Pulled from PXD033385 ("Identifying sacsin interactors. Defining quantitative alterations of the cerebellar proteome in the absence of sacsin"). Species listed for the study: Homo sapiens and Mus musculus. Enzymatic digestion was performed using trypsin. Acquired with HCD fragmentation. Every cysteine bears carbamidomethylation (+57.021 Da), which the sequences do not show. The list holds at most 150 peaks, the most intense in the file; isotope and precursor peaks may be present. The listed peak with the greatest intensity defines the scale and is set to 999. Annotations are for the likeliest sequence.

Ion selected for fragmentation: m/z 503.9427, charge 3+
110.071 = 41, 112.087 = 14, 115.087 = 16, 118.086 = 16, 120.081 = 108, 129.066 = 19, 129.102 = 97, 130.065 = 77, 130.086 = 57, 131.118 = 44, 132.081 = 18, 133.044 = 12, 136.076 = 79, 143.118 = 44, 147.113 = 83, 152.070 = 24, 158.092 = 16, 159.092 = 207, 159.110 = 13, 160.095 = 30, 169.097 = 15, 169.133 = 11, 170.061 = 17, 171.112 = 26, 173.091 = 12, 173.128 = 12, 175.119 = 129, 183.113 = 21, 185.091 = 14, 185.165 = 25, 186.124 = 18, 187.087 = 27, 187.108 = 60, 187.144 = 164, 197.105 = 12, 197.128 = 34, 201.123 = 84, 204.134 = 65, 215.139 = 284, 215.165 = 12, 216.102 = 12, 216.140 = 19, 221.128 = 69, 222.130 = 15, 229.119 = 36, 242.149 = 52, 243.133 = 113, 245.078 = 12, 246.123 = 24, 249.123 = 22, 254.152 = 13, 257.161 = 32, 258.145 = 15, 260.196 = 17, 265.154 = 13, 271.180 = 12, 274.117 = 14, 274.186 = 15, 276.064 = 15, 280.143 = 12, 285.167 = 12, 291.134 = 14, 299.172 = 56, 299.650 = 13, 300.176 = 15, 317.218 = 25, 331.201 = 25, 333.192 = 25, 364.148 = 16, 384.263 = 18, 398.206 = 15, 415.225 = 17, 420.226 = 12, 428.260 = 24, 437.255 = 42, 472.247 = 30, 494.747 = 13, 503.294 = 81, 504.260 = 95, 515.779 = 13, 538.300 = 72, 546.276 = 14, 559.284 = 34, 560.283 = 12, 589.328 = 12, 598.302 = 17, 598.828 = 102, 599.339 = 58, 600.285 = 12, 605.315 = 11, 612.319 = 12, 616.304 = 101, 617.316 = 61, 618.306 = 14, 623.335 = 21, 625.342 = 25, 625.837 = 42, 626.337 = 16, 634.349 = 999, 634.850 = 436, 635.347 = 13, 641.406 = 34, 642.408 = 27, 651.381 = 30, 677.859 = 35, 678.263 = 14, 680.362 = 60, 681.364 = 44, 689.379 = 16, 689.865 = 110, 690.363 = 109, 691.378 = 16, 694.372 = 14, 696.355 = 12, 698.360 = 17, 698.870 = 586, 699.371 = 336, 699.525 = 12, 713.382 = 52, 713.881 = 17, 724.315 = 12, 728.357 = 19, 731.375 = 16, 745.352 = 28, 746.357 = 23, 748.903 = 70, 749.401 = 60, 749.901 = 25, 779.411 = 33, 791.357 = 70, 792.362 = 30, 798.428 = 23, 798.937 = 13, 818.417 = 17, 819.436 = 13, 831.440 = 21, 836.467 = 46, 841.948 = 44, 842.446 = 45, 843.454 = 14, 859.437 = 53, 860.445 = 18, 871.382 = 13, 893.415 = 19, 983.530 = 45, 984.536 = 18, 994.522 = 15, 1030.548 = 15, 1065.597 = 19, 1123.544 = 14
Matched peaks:
mz,ion
175.119,y1
274.186,y2
437.255,y3
538.300,y4
651.381,y5
836.467,y7
983.530,y8
598.828,y10++
634.349,y11++
698.870,y12++
243.133,b2
731.375,b7
859.437,b8
158.092,y1-NH3
257.161,y2-NH3
420.226,y3-NH3
819.436,y7-NH3
625.342,y11-H2O++
625.837,y11-NH3++
689.865,y12-H2O++
713.382,b7-H2O
215.139,a2
129.066,internal AG
242.149,internal QL
285.167,internal AGR
299.172,internal GQL
112.087,imm R-NH3
120.081,imm F
136.076,imm Y
216.140,a2 13C
300.176,internal GQL 13C
626.337,y11-NH3++ 13C
634.850,y11++ 13C
635.347,y11++ 13C2
690.363,y12-H2O++ 13C
699.371,y12++ 13C
860.445,b8 13C
984.536,y8 13C
Peptide matches: {"LEAGRFGQLTYVR": "99%"}
Elemental formula: C68H108N20O19
Theoretical neutral mass: 1508.8100 Da
Mass error: -2.4 ppm
Matched intensity: 54%
Bonds covered: 11 of 12
Protein match: Elongation factor G, mitochondrial (Gfm1, Q8K0D5)
Protein positions: 360-372
Taxon: Mus musculus
Measured neutral mass: 1508.806 Da